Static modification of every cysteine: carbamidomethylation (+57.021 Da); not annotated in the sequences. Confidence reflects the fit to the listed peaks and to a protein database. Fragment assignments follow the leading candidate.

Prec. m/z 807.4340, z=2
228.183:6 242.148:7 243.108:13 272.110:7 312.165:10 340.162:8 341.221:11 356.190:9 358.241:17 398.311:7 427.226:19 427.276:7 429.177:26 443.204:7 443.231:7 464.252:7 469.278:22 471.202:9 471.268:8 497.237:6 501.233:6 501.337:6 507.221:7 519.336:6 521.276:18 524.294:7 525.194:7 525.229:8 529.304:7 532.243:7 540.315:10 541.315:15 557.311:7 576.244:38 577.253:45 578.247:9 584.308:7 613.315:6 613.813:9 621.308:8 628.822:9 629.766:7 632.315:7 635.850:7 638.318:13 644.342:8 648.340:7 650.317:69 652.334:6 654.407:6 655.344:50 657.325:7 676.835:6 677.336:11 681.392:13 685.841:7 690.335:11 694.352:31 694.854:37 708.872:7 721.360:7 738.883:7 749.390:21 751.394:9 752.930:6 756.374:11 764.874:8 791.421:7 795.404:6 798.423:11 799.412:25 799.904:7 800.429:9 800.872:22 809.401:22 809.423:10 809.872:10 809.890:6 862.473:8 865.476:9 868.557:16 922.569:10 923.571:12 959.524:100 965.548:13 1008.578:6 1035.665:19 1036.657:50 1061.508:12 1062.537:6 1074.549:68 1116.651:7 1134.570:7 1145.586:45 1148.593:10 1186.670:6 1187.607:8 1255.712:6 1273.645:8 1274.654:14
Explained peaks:
ion	m/z
b(3)+	341.221
internal NQAD	429.177
b(4)+	469.278
y(8)-H2O++	471.268
y(4)+	521.276
b(5)+	540.315
y(11)-NH3++	628.822
y(5)-H2O+	632.315
b(6)-NH3+	638.318
y(5)+	650.317
b(6)+	655.344
y(12)-NH3++	685.841
y(12)++	694.352
y(12)++ iso1	694.854
y(6)+	749.390
precursor-H2O++	798.423
y(7)+	862.473
b(8)+	865.476
y(8)+	959.524
y(9)+	1074.549
y(10)+	1145.586
y(11)+	1273.645
Candidate peptides: {"LLNQADPLVECTLK": "99%"}
Theoretical neutral mass: 1612.8494 Da
Share of listed intensity explained: 42%
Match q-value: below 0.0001

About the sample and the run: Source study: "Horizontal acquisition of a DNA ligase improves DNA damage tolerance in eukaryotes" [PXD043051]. Source species: Adineta vaga. The digesting enzyme was trypsin. Spectrometer: timsTOF Pro.